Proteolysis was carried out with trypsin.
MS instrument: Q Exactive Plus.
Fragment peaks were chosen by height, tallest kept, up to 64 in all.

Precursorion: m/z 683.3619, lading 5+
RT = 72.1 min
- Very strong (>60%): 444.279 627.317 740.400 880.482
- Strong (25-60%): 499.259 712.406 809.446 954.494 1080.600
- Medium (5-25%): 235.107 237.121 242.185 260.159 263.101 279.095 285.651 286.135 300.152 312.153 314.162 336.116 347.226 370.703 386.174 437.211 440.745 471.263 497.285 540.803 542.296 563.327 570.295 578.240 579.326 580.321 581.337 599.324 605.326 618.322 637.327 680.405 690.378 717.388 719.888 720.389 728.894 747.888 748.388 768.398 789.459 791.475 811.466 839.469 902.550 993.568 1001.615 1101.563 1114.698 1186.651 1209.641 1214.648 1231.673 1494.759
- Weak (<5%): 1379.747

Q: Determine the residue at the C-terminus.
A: K, lysine.

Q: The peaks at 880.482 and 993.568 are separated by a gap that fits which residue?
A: For a gap of 113.086, the match is leucine or isoleucine (L/I), with residue mass 113.084.

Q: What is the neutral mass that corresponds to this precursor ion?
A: Taking the proton mass 1.00728 off the m/z and then multiplying by 5 gives 3411.773 Da.

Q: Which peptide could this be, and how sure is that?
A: RDNIAGLVDFLKNPTTYDGLESIAEVHPSIK, probability 0.99

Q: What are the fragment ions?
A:
- 347.226: y3 +SIK
- 444.279: y4 +P
- 581.337: y5 +H
- 680.405: y6 +V
- 809.446: y7 +E
- 880.482: y8 +A
- 440.745: y8²⁺
- 993.568: y9 +I
- 497.285: y9²⁺
- 1080.600: y10 +S
- 540.803: y10²⁺
- 1209.641: y11 +E
- 605.326: y11²⁺
- 1379.747: y13 +GL
- 690.378: y13²⁺
- 1494.759: y14 +D
- 747.888: y14²⁺
- 386.174: b3 +RDN
- 499.259: b4 +I
- 570.295: b5 +A
- 285.651: b5²⁺
- 627.317: b6 +G
- 314.162: b6²⁺
- 740.400: b7 +L
- 370.703: b7²⁺
- 839.469: b8 +V
- 954.494: b9 +D
- 1101.563: b10 +F
- 1214.648: b11 +L
- 728.894: b13²⁺ +KN
- 242.185: y2-H2O
- 563.327: y5-H2O
- 719.888: b13-H2O²⁺
- 471.263: a4
- 599.324: a6
- 712.406: a7
- 1186.651: a11
- 235.107: internal DF-CO
- 263.101: internal DF
- 279.095: internal YD
- 300.152: internal PTT
- 336.116: internal YDG
- 437.211: internal AEVH
- 578.240: internal PTTYD
- 720.389: b13-H2O²⁺ 13C
- 748.388: y14²⁺ 13C

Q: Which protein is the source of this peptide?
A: Photosystem II extrinsic protein V (psbV, A0T0C6), residues 92 to 122.

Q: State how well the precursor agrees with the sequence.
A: Computed m/z 683.3608, giving +1.7 ppm error.

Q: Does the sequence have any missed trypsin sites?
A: 2 altogether: after R1 and K12.